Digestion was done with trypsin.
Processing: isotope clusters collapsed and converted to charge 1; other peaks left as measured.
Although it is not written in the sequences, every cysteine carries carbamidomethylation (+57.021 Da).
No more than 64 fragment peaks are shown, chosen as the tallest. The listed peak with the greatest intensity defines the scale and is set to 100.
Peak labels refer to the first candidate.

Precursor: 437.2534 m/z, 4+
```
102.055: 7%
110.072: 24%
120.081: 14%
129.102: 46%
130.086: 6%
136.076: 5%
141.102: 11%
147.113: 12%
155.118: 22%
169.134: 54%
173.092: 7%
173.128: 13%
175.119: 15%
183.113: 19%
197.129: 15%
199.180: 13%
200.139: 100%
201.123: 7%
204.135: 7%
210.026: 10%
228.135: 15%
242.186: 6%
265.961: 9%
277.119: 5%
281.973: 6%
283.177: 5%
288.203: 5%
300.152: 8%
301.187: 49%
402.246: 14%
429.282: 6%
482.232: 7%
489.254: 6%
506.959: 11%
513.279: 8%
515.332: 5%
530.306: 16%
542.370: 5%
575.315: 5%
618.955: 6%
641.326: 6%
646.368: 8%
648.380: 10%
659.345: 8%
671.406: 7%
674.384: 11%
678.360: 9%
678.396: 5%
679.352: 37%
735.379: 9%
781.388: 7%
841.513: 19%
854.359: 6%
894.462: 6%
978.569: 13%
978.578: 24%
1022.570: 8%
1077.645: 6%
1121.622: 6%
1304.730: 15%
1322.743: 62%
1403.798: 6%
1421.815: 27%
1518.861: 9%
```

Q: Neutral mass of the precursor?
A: 1744.984 Da, from (m/z − 1.00728) × 4.

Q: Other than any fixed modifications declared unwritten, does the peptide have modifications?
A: No modification to report.

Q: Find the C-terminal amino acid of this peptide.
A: Lysine, symbol K.

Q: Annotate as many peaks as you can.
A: {"147.11": "y1", "204.14": "y2", "301.19": "y3", "429.28": "y4", "542.37": "y5", "671.41": "y6", "841.51": "y8", "978.57": "y9", "1077.65": "y10", "1322.74": "y13", "1421.82": "y14", "1518.86": "y15", "506.96": "y15+++", "228.14": "b2", "129.10": "y1-H2O", "130.09": "y1-NH3", "283.18": "y3-H2O", "1304.73": "y13-H2O", "1403.80": "y14-H2O", "200.14": "a2", "169.13": "PV-CO internal", "173.13": "TV-CO internal", "183.11": "TV-H2O internal", "197.13": "PV internal", "201.12": "TV internal", "242.19": "LK internal", "102.06": "immonium E", "110.07": "immonium H"}

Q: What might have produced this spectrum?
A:
#1 NIPVGSTVHGIELKPGK - 0.99

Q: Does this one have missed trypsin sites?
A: No site was missed.

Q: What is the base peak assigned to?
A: Identity of m/z 200.139: a2 - the first 2 residues (NI), charge 1+, minus CO.

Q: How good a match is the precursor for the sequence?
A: The deviation from the calculated m/z of 437.2532 is +0.5 ppm.